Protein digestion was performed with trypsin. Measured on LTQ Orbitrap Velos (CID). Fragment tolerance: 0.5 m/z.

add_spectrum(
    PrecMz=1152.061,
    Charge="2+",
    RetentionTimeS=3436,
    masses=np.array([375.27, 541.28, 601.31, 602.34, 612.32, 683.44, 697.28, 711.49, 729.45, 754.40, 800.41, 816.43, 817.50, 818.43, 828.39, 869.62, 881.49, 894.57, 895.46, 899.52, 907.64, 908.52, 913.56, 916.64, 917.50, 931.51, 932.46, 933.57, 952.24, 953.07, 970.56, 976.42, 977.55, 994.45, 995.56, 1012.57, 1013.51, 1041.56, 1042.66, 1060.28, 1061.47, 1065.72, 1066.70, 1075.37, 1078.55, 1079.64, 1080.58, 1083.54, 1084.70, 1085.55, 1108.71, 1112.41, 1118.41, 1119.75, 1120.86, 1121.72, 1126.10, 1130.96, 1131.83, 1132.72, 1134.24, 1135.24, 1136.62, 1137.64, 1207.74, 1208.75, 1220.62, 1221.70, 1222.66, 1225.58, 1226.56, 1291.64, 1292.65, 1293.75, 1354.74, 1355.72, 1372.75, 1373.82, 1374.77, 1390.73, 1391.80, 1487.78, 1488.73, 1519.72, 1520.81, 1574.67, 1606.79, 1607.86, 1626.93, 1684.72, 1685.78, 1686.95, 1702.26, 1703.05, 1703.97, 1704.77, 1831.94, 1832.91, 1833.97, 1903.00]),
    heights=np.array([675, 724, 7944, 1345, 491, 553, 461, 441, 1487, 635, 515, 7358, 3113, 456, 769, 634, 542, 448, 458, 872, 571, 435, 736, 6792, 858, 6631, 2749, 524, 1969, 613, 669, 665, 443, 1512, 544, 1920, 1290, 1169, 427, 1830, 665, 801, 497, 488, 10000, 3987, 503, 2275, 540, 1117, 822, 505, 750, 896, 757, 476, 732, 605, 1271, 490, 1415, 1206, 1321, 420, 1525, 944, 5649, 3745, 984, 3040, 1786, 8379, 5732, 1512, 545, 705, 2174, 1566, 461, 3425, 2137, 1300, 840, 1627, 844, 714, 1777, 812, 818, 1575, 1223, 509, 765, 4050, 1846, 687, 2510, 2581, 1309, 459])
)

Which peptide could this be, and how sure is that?
1. IATDAPQSEVAAAFDSQPESIR (confidence 99%)

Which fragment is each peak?
375.27 y3, 541.28 a6, 601.31 y5, 602.34 y5 isotope, 697.28 b7, 711.49 y6-H2O, 729.45 y6, 816.43 y7, 817.50 y7 isotope, 895.46 b9-H2O, 916.64 y17^2, 931.51 y8, 932.46 y8 isotope, 952.24 y18^2, 994.45 b10-H2O, 1012.57 b10, 1013.51 b10 isotope, 1060.28 y20^2, 1078.55 y9, 1079.64 y9 isotope, 1083.54 b11, 1084.70 b11 isotope, 1136.62 b12-H2O, 1220.62 y11, 1221.70 y11 isotope, 1225.58 b13, 1226.56 b13 isotope, 1291.64 y12, 1292.65 y12 isotope, 1354.74 b14-H2O, 1355.72 b14-NH3, 1372.75 b14, 1373.82 b14 isotope, 1390.73 y13, 1391.80 y13 isotope, 1487.78 b15, 1488.73 b15 isotope, 1519.72 y14, 1520.81 y14 isotope, 1574.67 b16, 1606.79 y15, 1607.86 y15 isotope, 1684.72 b17-H2O, 1831.94 y17, 1832.91 y17 isotope, 1903.00 y18

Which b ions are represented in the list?
b7, b10, b11, b13, b14, b15 and b16.

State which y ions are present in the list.
y3, y5, y6, y7, y8, y9, y11, y12, y13, y14, y15, y17, y18 and y20.

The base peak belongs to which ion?
The peak at m/z 1078.55 belongs to y9, i.e. the last 9 residues (FDSQPESIR), charge 1+.